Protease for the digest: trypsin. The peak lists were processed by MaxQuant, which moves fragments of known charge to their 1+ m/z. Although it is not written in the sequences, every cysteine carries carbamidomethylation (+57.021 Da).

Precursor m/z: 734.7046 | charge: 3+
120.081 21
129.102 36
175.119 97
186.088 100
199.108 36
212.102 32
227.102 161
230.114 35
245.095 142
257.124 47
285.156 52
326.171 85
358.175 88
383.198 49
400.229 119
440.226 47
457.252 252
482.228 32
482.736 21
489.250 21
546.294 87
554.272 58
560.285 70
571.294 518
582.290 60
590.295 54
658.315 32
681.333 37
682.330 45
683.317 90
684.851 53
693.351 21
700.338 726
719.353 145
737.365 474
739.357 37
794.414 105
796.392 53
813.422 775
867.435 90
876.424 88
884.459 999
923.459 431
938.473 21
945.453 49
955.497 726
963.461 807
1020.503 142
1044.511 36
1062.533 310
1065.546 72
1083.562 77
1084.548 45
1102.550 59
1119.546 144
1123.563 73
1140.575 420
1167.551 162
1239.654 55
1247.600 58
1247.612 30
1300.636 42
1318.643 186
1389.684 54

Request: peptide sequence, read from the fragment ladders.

With m/z 734.7046 and charge 3+, the precursor has a neutral mass of 2201.092 Da.

y series read C-terminus first; origin at water plus a proton (19.018):
y1 175.119: +156.101 = R
y3 400.229: +225.110 = a mass that would fit P + Q
y4 457.252: +57.023 = G
y5 571.294: +114.042 = N
y6 700.338: +129.044 = E
y7 813.422: +113.084 = L/I
y8 884.459: +71.037 = A
y9 955.497: +71.038 = A
y10 1083.562: +128.065 = Q
y11 1140.575: +57.013 = G
y12 1239.654: +99.079 = V
End of the y ladder to MH+: 962.45 = a gap (residues unknown)

The b series is read from the N-terminus and starts from a proton (1.007):
b ion 489.250: +488.243 = a gap (residues unknown)
b ion 590.295: +101.045 = T
b ion 737.365: +147.070 = F
b ion 963.461: +226.096 = a mass that would fit E + P
b ion 1062.533: +99.072 = V
b ion 1119.546: +57.013 = G
b ion 1247.612: +128.066 = Q
b ion 1318.643: +71.031 = A
b ion 1389.684: +71.041 = A

Reading, N- to C-terminus: <gap 488.243>TF<gap 226.096>VGQAALENG<gap 225.110>R (unresolved stretches are given as masses). Any L could be I.

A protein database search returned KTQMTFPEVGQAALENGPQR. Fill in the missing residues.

KTQM accounts for the 488.243 gap (calc. 488.242).
PE accounts for the 226.096 gap (calc. 226.095).
PQ accounts for the 225.110 gap (calc. 225.111).
Its calculated mass is 2201.090 Da, and the precursor gives 2201.092.

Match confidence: almost certain
Fragment annotation:
  884.459 y8
  963.461 b8
  813.422 y7
  700.338 y6
  955.497 y9
  571.294 y5
  737.365 b6
  1140.575 y11
  1062.533 b9
  457.252 y4
  1318.643 b12
  227.102 int. PE
  719.353 b6-H2O
  1119.546 b10
  400.229 y3
  186.088 int. GQ
  175.119 y1
  683.317 y6-NH3
  867.435 y8-NH3
  326.171 int. PEV
  1083.562 y10
  1065.546 y10-H2O
  560.285 b10++
  582.290 int. PEVGQA
  554.272 y5-NH3
  1239.654 y12
  590.295 b5
  1389.684 b13
  684.851 y13++
  796.392 y7-NH3
  285.156 int. VGQ
  945.453 b8-H2O
  257.124 int. GQA
  440.226 y4-NH3
  682.330 y6-H2O
  1300.636 b12-H2O
  1044.511 b9-H2O
  199.108 int. PE-CO
  230.114 int. TQ
  482.228 b8++
  212.102 int. TQ-H2O
  1247.612 b11
  120.081 F immonium
  938.473 y9-NH3
  489.250 b4